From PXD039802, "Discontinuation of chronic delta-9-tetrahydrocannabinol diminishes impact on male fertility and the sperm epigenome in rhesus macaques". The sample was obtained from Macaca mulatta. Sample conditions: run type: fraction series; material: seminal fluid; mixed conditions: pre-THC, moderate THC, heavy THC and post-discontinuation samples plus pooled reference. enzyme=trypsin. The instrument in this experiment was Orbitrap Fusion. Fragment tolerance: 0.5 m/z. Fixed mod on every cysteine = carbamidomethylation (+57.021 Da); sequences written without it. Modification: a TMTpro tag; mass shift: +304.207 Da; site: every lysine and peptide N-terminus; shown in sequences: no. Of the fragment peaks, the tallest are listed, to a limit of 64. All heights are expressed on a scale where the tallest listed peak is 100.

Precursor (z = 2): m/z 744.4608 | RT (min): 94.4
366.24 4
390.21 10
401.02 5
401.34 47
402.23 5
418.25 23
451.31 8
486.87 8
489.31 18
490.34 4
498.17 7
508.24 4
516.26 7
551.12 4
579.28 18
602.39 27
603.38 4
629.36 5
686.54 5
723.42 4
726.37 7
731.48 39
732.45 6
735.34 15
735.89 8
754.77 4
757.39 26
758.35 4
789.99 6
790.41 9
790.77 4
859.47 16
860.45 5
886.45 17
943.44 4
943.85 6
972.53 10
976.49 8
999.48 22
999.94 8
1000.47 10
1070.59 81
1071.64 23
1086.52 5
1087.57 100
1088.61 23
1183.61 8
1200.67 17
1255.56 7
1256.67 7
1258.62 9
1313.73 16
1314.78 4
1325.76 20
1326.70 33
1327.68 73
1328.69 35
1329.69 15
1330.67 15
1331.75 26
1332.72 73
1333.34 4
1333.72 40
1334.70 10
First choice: LALEQIDLIR (99%)
PTMs: only the fixed ones
Precursor error: +1.8 ppm
Intensity explained: 54%
Precursor neutral mass: 1486.907 Da
Stretches of unproven order: none
Explained peaks:
366.24 4 unknown
390.21 10 a1
401.02 5 unknown
401.34 47 y3
402.23 5 y3 isotope
418.25 23 b1
451.31 8 unknown
486.87 8 unknown
489.31 18 b2
490.34 4 b2 isotope
498.17 7 y4-H2O
508.24 4 unknown
516.26 7 y4
551.12 4 unknown
579.28 18 unknown
602.39 27 b3
603.38 4 b3 isotope
629.36 5 y5
686.54 5 unknown
723.42 4 unknown
726.37 7 unknown
731.48 39 b4
732.45 6 b4 isotope
735.34 15 precursor-H2O++
735.89 8 unknown
754.77 4 unknown
757.39 26 y6
758.35 4 y6 isotope
789.99 6 unknown
790.41 9 unknown
790.77 4 unknown
859.47 16 b5
860.45 5 b5 isotope
886.45 17 y7
943.44 4 unknown
943.85 6 unknown
972.53 10 b6
976.49 8 unknown
999.48 22 y8
999.94 8 unknown
1000.47 10 unknown
1070.59 81 y9
1071.64 23 y9 isotope
1086.52 5 unknown
1087.57 100 b7
1088.61 23 b7 isotope
1183.61 8 b8-NH3
1200.67 17 b8
1255.56 7 unknown
1256.67 7 unknown
1258.62 9 unknown
1313.73 16 b9
1314.78 4 b9 isotope
1325.76 20 unknown
1326.70 33 unknown
1327.68 73 unknown
1328.69 35 unknown
1329.69 15 unknown
1330.67 15 unknown
1331.75 26 unknown
1332.72 73 unknown
1333.34 4 unknown
1333.72 40 unknown
1334.70 10 unknown